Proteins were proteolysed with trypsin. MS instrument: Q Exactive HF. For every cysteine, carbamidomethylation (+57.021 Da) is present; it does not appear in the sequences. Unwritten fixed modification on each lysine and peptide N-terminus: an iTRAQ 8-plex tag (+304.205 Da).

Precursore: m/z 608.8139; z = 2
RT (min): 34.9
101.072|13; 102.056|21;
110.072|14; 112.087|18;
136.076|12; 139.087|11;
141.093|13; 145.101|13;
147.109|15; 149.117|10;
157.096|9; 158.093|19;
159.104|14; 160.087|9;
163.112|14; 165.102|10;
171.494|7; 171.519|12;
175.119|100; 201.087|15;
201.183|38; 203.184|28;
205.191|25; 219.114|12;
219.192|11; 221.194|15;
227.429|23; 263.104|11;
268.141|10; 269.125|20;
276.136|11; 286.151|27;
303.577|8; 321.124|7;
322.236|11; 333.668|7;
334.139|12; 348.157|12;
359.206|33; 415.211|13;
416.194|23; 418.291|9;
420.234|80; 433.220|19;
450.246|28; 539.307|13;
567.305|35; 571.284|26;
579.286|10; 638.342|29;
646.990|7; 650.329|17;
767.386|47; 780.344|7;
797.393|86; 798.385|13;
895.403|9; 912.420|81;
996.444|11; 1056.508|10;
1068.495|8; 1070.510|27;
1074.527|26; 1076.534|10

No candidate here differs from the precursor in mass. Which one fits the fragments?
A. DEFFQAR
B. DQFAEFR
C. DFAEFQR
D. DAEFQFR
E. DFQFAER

C - DFAEFQR. b and y ions that find a matching peak: 3 for A, 3 for B, 9 for C, 5 for D and 5 for E.

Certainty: probable
Fragment assignments:
  101.072 immonium Q
  102.056 immonium E
  112.087 immonium R-NH3
  158.093 y1-NH3+
  175.119 y1+
  286.151 y2-NH3+
  348.157 internal FAE
  420.234 b1+
  433.220 y3-NH3+
  450.246 y3+
  539.307 a2+
  567.305 b2+
  579.286 y4+
  638.342 b3+
  650.329 y5+
  767.386 b4+
  797.393 y6+